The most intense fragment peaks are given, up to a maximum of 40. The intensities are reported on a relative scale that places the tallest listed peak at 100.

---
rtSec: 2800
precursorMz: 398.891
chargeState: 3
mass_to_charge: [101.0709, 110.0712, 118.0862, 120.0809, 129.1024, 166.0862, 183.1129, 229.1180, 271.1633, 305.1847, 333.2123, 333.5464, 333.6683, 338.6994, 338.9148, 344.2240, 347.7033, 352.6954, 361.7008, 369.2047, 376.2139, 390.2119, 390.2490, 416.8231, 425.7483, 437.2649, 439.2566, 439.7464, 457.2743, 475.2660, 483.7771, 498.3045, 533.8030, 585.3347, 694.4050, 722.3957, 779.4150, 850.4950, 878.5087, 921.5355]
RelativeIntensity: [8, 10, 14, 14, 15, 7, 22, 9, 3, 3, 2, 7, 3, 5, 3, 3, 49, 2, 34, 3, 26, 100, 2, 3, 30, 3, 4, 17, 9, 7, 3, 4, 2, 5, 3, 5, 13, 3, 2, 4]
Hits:
1) ILRDSHGVAQV - 99%
Modifications: none; Elemental formula: C51H87N17O16; Calculated mass: 1193.6517 Da; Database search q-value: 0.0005; Protein: Small ribosomal subunit protein uS15 (RPS13, P62277); Protein positions: 53-63; Neutral mass: 1193.651 Da
Marked peaks: 101.07 -> imm(Q), 110.07 -> imm(H), 118.09 -> y1, 229.12 -> y2-NH3, 352.70 -> b6-H2O(2+), 361.70 -> b6(2+), 390.21 -> b7(2+), 439.75 -> b8(2+), 475.27 -> b9(2+), 498.30 -> b4, 585.33 -> b5, 694.41 -> a6, 722.40 -> b6, 779.42 -> b7

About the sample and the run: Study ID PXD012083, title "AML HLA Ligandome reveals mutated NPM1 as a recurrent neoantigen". The biological material was derived from Homo sapiens. Recorded for this sample: material: peripheral blood mononuclear cells; clinical group: acute myeloid leukemia; extract: HLA-bound peptides (immunoprecipitation). The peptides went into the measurement without being digested by a protease. Fragmentation: HCD.